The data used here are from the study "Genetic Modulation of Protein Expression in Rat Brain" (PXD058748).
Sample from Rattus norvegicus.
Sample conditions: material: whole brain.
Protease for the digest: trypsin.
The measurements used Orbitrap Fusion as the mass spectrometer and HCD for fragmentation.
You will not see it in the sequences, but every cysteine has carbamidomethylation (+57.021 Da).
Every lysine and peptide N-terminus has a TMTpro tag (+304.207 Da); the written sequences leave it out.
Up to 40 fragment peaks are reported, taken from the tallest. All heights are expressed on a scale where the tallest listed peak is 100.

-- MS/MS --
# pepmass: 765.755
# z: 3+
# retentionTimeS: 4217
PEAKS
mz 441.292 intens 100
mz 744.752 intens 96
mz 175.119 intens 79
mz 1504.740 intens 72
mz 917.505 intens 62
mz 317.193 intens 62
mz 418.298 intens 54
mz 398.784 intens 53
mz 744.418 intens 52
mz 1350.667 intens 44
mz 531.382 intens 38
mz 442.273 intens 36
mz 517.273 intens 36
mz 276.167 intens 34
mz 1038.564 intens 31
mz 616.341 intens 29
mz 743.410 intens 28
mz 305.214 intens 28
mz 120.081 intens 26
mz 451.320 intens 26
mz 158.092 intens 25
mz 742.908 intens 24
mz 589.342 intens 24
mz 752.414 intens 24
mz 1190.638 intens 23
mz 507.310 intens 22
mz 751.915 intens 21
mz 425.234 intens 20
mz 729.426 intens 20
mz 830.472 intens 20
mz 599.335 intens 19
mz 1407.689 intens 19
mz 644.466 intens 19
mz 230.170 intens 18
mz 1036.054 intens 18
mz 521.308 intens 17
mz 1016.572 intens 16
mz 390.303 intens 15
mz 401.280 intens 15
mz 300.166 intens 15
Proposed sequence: IILM[+15.9949]PGCSSVSTLVAEAAR
Estimated confidence: very likely, 90%
Could also be: n/a
Monoisotopic mass: 2294.2299 Da | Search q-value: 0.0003 | Source protein: Gamma-aminobutyric acid type B receptor subunit 1 (Gabbr1, Q9Z0U4) | Residues: 239-257 | Taxon: Rattus norvegicus | Stretches of unproven order: A15-E16
Labelled peaks: y1-NH3 at 158.092; y1 at 175.119; y3-NH3 at 300.166; intact tag at 305.214; y3 at 317.193; a1 at 390.303; b1 at 418.298; y5 at 517.273; b2 at 531.382; y6 at 616.341; b3 at 644.466; y7 at 729.426; parent-CH4SO^3 at 744.418; parent-CH4SO^3 iso1 at 744.752; y8 at 830.472; y9 at 917.505; y10 at 1016.572; y12 at 1190.638; y13 at 1350.667; y14 at 1407.689; y15 at 1504.740